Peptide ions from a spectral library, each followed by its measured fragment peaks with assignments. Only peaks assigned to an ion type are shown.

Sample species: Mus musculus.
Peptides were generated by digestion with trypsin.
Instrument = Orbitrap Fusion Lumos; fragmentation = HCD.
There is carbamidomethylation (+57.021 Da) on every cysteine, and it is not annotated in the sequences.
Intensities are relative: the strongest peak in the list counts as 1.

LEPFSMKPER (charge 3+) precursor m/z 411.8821
(120.081 0.78) <imm F>
(175.119 0.39) <y1>
(215.139 0.78) <a2>
(243.134 0.26) <b2>
(401.215 0.56) <y3>
(444.224 0.83) <int. SMKP>
(447.729 0.29) <y7^2>
(496.254 0.27) <y8^2>
(529.309 0.27) <y4>
(747.381 1.00) <y6>
(894.449 0.49) <y7>
Estimated confidence: very strong

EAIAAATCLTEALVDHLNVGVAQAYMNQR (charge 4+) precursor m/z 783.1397
(136.076 0.14) <imm Y>
(173.092 0.12) <a2>
(175.119 0.09) <y1>
(183.077 0.13) <b2-18>
(185.129 0.06) <int. AI>
(200.103 0.23) <int. AQ>
(201.087 0.37) <b2>
(256.166 0.07) <int. AIA>
(271.141 0.07) <int. NVG>
(296.161 0.24) <b3-18>
(314.171 0.21) <b3>
(367.198 0.26) <b4-18>
(385.208 0.11) <b4>
(417.221 0.27) <y3>
(438.235 0.18) <b5-18>
(456.245 0.13) <b5>
(509.273 0.06) <b6-18>
(527.283 0.08) <b6>
(548.261 0.46) <y4>
(610.320 0.07) <b7-18>
(711.324 1.00) <y5>
(893.392 0.14) <y7-17>
(910.420 0.56) <y7>
(981.457 0.39) <y8>
(1000.013 0.09) <y18^2>
(1064.529 0.07) <y19^2>
(1115.057 0.18) <y20^2>
(1137.547 0.19) <y10>
(1171.600 0.08) <y21^2>
(1350.659 0.07) <y12>
Estimated confidence: very strong

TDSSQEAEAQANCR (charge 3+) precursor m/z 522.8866
(173.092 0.07) <int. EA-28>
(175.119 0.10) <y1>
(183.077 0.10) <int. EA-18>
(189.087 0.09) <a2>
(200.103 0.15) <int. AQ>
(201.087 0.18) <int. EA>
(217.082 0.21) <b2>
(335.150 0.11) <y2>
(432.169 0.11) <y3-17>
(449.193 0.46) <y3>
(501.193 0.09) <b5-18>
(519.205 0.10) <b5>
(520.230 1.00) <y4>
(630.232 0.11) <b6-18>
(631.264 0.23) <y5-17>
(648.244 0.15) <b6>
(648.294 0.55) <y5>
(701.271 0.09) <b7-18>
(702.303 0.10) <y6-17>
(719.330 0.57) <y6>
(830.322 0.07) <b8-18>
(830.353 0.07) <y7-18>
(831.345 0.10) <y7-17>
(848.364 0.29) <y7>
(919.409 0.10) <y8>
(1048.450 0.07) <y9>
Estimated confidence: very strong

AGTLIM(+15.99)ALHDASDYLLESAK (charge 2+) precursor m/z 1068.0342
(129.102 0.28) <y1-18>
(136.076 0.37) <imm Y>
(147.113 0.36) <y1>
(218.150 0.24) <y2>
(230.113 0.35) <b3>
(305.182 0.58) <y3>
(315.202 0.18) <a4>
(325.187 0.33) <b4-18>
(343.197 0.40) <b4>
(434.224 0.36) <y4>
(547.310 0.33) <y5>
(656.814 0.45) <b13^2>
(674.359 0.17) <b7>
(808.404 0.25) <y15-64^2>
(823.460 0.32) <y7>
(840.404 0.20) <y15^2>
(1036.038 0.93) <p-64^2>
(1059.040 0.18) <p-18^2>
(1096.552 0.27) <y10>
(1211.577 0.50) <y11>
(1248.629 0.22) <b13-64>
(1312.618 0.44) <b13>
(1348.636 1.00) <y12>
(1461.719 0.36) <y13>
(1475.682 0.27) <b14>
(1532.757 0.31) <y14>
(1588.771 0.22) <b15>
(1615.786 0.26) <y15-64>
Estimated confidence: very strong